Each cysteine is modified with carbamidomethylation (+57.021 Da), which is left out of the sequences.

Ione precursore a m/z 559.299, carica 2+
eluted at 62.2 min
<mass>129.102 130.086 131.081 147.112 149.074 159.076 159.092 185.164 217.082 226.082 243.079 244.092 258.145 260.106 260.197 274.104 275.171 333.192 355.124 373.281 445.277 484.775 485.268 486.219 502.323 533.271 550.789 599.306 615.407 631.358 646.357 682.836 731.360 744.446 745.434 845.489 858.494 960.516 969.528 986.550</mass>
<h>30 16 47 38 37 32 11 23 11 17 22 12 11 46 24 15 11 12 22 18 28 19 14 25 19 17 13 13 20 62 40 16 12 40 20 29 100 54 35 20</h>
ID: MQNEIEILK
Confidence: 0.99
Elemental formula: C48H84N12O16S
Calculated monoisotopic mass: 1116.5849 Da
Intensity explained: 50%
Backbone bonds with an ion: 8 of 8
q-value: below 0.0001
Source protein: Neuron navigator 3 (NAV3, Q8IVL0)
Organism: Homo sapiens
Residues whose order the peaks leave open: none
Peaks accounted for:
- y1-H2O, 129.102
- y1-NH3, 130.086
- y1, 147.112
- internal NE-H2O, 226.082
- b2-NH3, 243.079
- internal NE, 244.092
- b2, 260.106
- y2, 260.197
- y3, 373.281
- y8-H2O^2+, 484.775
- y8-NH3^2+, 485.268
- internal NEIE, 486.219
- y4, 502.323
- prec-NH3^2+, 550.789
- y5, 615.407
- y6, 744.446
- y7, 858.494
- y8-NH3, 969.528
- y8, 986.550

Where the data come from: The analysed material came from Homo sapiens. Sample details: material: retinal pigment epithelium, organelle-enriched fraction; clinical group: early AMD (Minnesota Grading System stage 2). Protease for the digest: trypsin. The instrument used was Orbitrap Fusion Lumos.